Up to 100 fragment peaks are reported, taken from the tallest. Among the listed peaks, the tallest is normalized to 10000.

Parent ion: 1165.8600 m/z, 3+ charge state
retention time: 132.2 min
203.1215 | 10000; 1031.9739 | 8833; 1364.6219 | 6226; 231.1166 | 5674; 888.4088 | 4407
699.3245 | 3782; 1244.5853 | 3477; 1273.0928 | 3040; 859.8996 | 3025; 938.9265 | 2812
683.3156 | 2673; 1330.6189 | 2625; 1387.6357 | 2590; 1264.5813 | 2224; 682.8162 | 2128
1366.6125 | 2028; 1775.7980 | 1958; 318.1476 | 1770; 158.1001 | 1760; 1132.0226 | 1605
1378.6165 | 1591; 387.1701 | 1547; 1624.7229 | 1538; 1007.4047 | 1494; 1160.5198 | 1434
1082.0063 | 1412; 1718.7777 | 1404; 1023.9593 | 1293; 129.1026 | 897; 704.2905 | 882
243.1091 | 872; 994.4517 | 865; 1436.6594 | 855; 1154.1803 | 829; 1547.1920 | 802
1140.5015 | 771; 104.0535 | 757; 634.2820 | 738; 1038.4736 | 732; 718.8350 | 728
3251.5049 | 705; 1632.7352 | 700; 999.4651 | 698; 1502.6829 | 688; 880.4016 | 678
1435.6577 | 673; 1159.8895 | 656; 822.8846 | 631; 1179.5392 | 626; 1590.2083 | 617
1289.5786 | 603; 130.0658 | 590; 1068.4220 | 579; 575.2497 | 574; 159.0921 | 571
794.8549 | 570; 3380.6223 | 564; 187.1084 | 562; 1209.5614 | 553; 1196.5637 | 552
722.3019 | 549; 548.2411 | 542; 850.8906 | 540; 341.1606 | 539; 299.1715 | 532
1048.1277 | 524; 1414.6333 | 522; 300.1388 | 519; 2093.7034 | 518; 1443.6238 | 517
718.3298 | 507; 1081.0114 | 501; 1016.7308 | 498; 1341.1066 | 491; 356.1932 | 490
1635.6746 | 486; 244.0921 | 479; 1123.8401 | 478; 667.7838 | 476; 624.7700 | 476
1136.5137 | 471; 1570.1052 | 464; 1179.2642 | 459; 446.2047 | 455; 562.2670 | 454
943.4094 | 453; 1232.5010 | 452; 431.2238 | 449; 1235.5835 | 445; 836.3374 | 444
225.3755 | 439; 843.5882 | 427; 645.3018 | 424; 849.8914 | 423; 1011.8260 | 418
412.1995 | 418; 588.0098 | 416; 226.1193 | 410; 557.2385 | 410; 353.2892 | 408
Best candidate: MVSSSTENN[Deamidated]GPQTVWTGPWAPHMNSVHMNQLG
Probability: 90%
Other contenders: MVSSSTENNGPQTVWTGPWAPHMNSVHMNQLG at M+1 [5%]
Deamidation and a 13C precursor both add about 1 Da.
Chemical formula: C149H223N43O49S3
Explained intensity: 73%
Bond coverage: 20 of 31
Observed mass: 3494.558 Da
Order not fixed by the main ion series: M1-V2, T6-E7, P11-Q12, T13-V14, P18-W19, H22-M23, N24-V26, Q30-G32
Ions assigned for the leading candidate:
203.1215 a2
1031.9739 y18++
1364.6219 y12
231.1166 b2
888.4088 y16++
699.3245 y6
1244.5853 y22++
1273.0928 y23++
859.8996 y15++
938.9265 y17++
683.3156 y12++ isotope
1330.6189 y24++
1387.6357 y25++
1264.5813 y23-NH3++
682.8162 y12++
1775.7980 y16
318.1476 b3
1132.0226 y20++
1378.6165 y25-H2O++
387.1701 b4-H2O
1624.7229 y30-NH3++
1718.7777 y15
704.2905 b7-H2O
243.1091 NQ internal
1436.6594 y13 isotope
104.0535 imm(M)
634.2820 y11++
718.8350 y13++ isotope
999.4651 y9
1502.6829 y27++
1435.6577 y13
1590.2083 b29++
575.2497 b6-H2O
159.0921 imm(W)
187.1084 VS internal
722.3019 b7
850.8906 y15-H2O++
341.1606 GPW internal
299.1715 y3-H2O
300.1388 b3-H2O
1443.6238 y26-NH3++
718.3298 y13++
356.1932 NQL internal
244.0921 EN internal
562.2670 y5
431.2238 y4
1235.5835 y22-H2O++
836.3374 b8
412.1995 GPWA internal
226.1193 PQ internal
557.2385 y10-NH3++

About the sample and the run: The sample analysed here came from Homo sapiens. Recorded for this sample: strain: K562; material: cytoplasmic fraction; extract: total protein; method: nanoLC-MS/MS Q Exactive Plus, data-dependent. Fragmentation mode: HCD.